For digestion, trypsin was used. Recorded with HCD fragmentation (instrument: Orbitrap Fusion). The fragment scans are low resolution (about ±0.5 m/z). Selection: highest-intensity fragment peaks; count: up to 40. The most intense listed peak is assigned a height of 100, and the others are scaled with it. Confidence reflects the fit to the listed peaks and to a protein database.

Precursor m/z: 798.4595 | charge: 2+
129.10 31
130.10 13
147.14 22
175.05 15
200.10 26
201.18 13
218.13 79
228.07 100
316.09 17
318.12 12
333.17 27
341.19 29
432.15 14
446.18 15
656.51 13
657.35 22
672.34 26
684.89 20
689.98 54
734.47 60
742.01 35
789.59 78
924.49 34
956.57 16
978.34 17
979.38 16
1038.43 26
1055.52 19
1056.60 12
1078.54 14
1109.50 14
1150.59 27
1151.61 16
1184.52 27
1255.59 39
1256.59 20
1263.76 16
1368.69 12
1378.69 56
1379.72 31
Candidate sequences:
  INIAEVRKPELDAK (0.99)
PTMs: none; Chemical formula: C70H122N20O22; Theoretical neutral mass: 1594.9043 Da; Peptide ends: one end was not made by the enzyme; Residues the ladder does not order: R7-K8, P9-E10
Interpreted peaks:
129.10: y1-18
147.14: y1
200.10: a2 or y2-18
218.13: y2
228.07: b2
316.09: y3-17
333.17: y3
341.19: b3
446.18: y4
672.34: y6
684.89: y12^2
689.98: b12^2
742.01: y13^2
789.59: precursor-18^2
924.49: b8
956.57: y8
1055.52: y9
1056.60: y9 13C
1150.59: b10
1151.61: b10 13C
1184.52: y10
1255.59: y11
1256.59: y11 13C
1263.76: b11
1368.69: y12
1378.69: b12
1379.72: b12 13C